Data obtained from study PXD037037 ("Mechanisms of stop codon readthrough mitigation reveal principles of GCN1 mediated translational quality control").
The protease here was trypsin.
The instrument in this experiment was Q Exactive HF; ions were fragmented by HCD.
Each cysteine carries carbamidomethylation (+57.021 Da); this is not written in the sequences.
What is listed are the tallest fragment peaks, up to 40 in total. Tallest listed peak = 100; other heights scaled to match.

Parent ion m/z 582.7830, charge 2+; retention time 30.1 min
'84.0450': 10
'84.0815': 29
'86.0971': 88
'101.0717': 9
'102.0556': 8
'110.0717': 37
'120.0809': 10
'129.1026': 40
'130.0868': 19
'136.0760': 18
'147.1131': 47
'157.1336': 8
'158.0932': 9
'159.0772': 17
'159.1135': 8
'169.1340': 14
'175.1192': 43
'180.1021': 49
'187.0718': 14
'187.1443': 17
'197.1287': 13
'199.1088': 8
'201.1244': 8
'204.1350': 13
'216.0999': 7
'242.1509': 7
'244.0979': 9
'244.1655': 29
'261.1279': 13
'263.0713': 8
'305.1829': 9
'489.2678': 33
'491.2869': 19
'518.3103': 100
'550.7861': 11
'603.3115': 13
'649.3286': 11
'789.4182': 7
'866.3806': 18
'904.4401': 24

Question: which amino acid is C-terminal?
The residue is lysine (K).

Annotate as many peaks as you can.
147.11 [y1] | 204.14 [y2] | 305.18 [y3] | 489.27 [y5] | 603.31 [y6] | 789.42 [y8] | 904.44 [y9] | 261.13 [b2] | 129.10 [y1-H2O] | 130.09 [y1-NH3] | 197.13 [b2-CH4SO] | 550.79 [precursor-CH4SO++] | 84.08 [immonium K-NH3] | 86.10 [immonium L/I]

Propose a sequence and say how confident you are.
* LM[Oxidation]DSVNPSTGK (0.99)

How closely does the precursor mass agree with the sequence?
theoretical_mz=582.7819; error=+1.9 ppm.

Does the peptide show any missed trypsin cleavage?
There are none.